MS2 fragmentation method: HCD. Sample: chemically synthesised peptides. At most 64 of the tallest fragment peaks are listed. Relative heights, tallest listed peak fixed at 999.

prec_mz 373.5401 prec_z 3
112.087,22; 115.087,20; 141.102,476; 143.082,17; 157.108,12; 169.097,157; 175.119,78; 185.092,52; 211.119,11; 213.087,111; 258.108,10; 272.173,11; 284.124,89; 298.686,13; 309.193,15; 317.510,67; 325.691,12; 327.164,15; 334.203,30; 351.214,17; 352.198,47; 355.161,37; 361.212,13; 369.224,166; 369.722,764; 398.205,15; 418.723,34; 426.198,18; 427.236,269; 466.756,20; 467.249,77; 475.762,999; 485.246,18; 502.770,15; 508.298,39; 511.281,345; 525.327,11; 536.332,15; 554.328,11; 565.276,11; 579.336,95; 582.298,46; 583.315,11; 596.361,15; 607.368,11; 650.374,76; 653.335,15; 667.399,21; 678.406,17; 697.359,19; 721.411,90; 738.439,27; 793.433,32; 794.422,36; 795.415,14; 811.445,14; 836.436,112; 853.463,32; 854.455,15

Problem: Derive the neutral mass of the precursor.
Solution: 1117.598 Da [(m/z − 1.00728) × 3].

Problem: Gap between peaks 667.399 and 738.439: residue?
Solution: That is a gap of 71.040, so it matches alanine (A) (residue mass 71.037).

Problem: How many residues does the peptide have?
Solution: 11 residues long.

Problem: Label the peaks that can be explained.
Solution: y9++ at 475.76 | y7++ at 369.72 | a2 at 141.10 | y10++ at 511.28 | y8++ at 427.24 | y3 at 369.22 | b2 at 169.10 | y8-NH3 at 836.44 | internal PD at 213.09 | y5-NH3 at 579.34 | y7-NH3 at 721.41 | internal APD at 284.12 | y1 at 175.12 | y9-NH3++ at 467.25 | y6-NH3 at 650.37 | y9+++ at 317.51 | internal PD-CO at 185.09 | y3-NH3 at 352.20 | internal PDAAAR at 582.30 | y4-NH3 at 508.30 | internal APDA at 355.16 | y8-NH3++ at 418.72 | y8 at 853.46 | y6++ at 334.20 | y7 at 738.44 | immonium R-NH3 at 112.09 | y6 at 667.40 | y9-H2O++ at 466.76 | internal AA-CO at 115.09 | internal PDAAA at 426.20 | y3-H2O at 351.21 | internal AA at 143.08 | y10-NH3++ at 502.77 | y5 at 596.36 | y7-NH3++ at 361.21 | y5++ at 298.69 | y6-NH3++ at 325.69 | y1-H2O at 157.11 | y2 at 272.17 | y4 at 525.33 | internal DAA at 258.11

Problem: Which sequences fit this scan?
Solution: PAPDAAARPPR 99%